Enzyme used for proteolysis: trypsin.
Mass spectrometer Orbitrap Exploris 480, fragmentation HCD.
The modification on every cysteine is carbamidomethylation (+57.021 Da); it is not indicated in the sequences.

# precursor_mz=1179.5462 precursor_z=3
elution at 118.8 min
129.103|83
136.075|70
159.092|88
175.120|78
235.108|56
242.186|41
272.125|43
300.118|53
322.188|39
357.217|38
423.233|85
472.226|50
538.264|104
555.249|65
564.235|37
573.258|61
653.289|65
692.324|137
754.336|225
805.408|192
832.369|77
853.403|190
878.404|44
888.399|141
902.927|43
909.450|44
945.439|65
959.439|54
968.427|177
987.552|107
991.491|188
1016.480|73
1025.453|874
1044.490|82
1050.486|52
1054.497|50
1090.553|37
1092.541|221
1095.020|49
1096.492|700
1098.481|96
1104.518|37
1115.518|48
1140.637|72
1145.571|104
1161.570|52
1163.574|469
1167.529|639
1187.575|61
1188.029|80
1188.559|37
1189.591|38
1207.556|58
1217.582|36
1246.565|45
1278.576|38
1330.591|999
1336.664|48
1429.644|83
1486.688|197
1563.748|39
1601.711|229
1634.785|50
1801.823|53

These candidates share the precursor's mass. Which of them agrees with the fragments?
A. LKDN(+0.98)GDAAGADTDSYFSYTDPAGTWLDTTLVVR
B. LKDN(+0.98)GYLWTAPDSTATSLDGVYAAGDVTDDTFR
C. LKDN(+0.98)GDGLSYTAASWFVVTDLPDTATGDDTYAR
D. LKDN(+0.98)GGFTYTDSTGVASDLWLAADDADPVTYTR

Candidate B. In terms of matched b and y ions, the counts are 3 for A, 26 for B, 4 for C and 3 for D.

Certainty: 0.95
Peak annotations:
y1 +R: 175.120
y2 +F: 322.188
y3 +T: 423.233
y4 +D: 538.264
y5 +D: 653.289
y6 +T: 754.336
y7 +V: 853.403
y8 +D: 968.427
y9 +G: 1025.453
y10 +A: 1096.492
y11 +A: 1167.529
y12 +Y: 1330.591
y13 +V: 1429.644
y14 +G: 1486.688
y15 +D: 1601.711
y17 +SL: 1801.823
b2 +LK: 242.186
b3 +D: 357.217
b6 +N(+0.98)GY: 692.324
b7 +L: 805.408
b8 +W: 991.491
b9 +T: 1092.541
b10 +A: 1163.574
b14: 1563.748
b15 +A: 1634.785
b20(2+): 1054.497
b10-H2O: 1145.571
b17-H2O(2+): 902.927
b21-H2O(2+): 1095.020
internal-YA: 235.108
internal-DGV: 272.125
internal-PDS: 300.118
immonium Y: 136.075
immonium W: 159.092